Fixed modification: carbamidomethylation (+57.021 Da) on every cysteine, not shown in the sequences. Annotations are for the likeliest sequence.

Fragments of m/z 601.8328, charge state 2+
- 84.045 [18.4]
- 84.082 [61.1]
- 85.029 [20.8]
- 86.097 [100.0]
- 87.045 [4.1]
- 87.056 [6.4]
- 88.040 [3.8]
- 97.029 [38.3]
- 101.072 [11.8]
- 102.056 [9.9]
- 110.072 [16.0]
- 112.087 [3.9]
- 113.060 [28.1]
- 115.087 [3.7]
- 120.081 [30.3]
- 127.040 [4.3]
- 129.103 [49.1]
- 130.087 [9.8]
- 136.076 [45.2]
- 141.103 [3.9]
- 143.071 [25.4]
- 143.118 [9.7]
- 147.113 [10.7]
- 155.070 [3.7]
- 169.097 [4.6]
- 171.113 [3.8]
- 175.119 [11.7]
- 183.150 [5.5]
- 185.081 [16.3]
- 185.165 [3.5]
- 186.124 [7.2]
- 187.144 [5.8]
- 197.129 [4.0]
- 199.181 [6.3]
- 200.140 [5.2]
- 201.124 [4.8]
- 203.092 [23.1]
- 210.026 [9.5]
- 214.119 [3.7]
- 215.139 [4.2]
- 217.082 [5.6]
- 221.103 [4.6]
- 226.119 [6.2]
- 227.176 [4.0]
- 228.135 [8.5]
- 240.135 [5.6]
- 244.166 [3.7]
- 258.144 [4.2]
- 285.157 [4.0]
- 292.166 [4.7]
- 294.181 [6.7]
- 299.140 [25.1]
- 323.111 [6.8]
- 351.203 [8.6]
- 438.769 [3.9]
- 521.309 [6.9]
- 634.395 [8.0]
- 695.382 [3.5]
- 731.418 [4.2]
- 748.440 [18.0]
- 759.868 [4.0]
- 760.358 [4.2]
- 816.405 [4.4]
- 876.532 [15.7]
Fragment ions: {"147.113": "y1 +K", "294.181": "y2 +F", "351.203": "y3 +G", "521.309": "y5 +GL", "634.395": "y6 +I", "748.440": "y7 +N", "876.532": "y8 +K", "438.769": "y8++", "129.103": "y1-H2O", "130.087": "y1-NH3", "299.140": "a2", "228.135": "int GLG", "285.157": "int NIG", "84.082": "K-NH3 immonium", "86.097": "L/I immonium", "87.056": "N immonium", "120.081": "F immonium", "136.076": "Y immonium"}
What it could be:
1. YYKNIGLGFK, almost certain
Mods: none
Precursor error: +1.2 ppm
Explained intensity: 52%
Backbone bonds with an ion: 7 of 9
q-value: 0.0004
Source protein: Small ribosomal subunit protein uS17 (RPS11, P62280)
Location: 36-45
Species: Homo sapiens
Measured neutral mass: 1201.651 Da

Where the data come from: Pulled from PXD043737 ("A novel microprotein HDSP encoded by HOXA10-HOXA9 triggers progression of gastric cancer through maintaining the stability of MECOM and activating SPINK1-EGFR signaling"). Origin (species): Homo sapiens. Proteins were separated by SDS-PAGE, and the band at the HDSP molecular weight or the anti-Flag immunoprecipitates were digested in-gel with trypsin. Analysis was nano-LC-MS/MS on a Q Exactive with a Mascot search against UniProt human. Peptides were produced with trypsin as the protease. How were the spectra acquired? On Q Exactive HF, using HCD.